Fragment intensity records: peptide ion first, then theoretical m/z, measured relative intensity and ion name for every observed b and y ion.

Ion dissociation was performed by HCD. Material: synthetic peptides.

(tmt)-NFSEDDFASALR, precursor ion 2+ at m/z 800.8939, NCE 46
175.119  999 [y1]
288.203  90 [y2]
344.213  619 [b1]
446.272  100 [y4]
491.282  280 [b2]
517.309  120 [y5]
578.314  210 [b3]
664.378  490 [y6]
707.356  150 [b4]
779.405  190 [y7]
822.383  240 [b5]
894.432  40 [y8]
937.410  809 [b6]
1084.479  70 [b7]
1110.506  20 [y10]
1155.516  30 [b8]
1257.575  20 [y11]

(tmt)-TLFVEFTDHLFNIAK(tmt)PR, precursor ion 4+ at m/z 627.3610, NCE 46
175.119  100 [y1]
272.172  180 [y2]
331.218  420 [b1]
444.302  859 [b2]
464.301  80 [y6++]
537.835  250 [y7++]
591.370  999 [b3]
594.377  150 [y8++]
629.430  60 [y3]
662.906  70 [y9++]
690.439  340 [b4]
700.467  140 [y4]
813.551  50 [y5]
819.481  310 [b5]
927.594  110 [y6]
966.550  40 [b6]
1074.662  170 [y7]
1182.624  40 [b8]
1187.746  70 [y8]

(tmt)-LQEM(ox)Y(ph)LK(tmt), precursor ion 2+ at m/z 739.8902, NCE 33
343.254  999 [b1]
376.276  699 [y1]
471.313  629 [b2]
489.360  230 [y2]
600.355  519 [b3]
732.389  509 [y3]
747.391  70 [b4]
879.425  100 [y4]
990.421  160 [b5]
1103.505  80 [b6]
1136.526  40 [y6]

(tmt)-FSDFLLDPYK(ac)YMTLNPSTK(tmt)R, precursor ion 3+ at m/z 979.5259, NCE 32
175.119  80 [y1]
377.239  150 [b1]
409.258  130 [y5++]
579.298  370 [b3]
638.866  70 [y9++]
720.398  80 [y10++]
726.366  170 [b4]
749.395  60 [b10++]
817.509  280 [y5]
839.450  220 [b5]
931.552  220 [y6]
935.508  999 [y13++]
952.534  440 [b6]
1044.636  60 [y7]
1049.564  70 [y15++]
1067.561  999 [b7]
1145.684  100 [y8]
1276.724  100 [y9]
1439.788  100 [y10]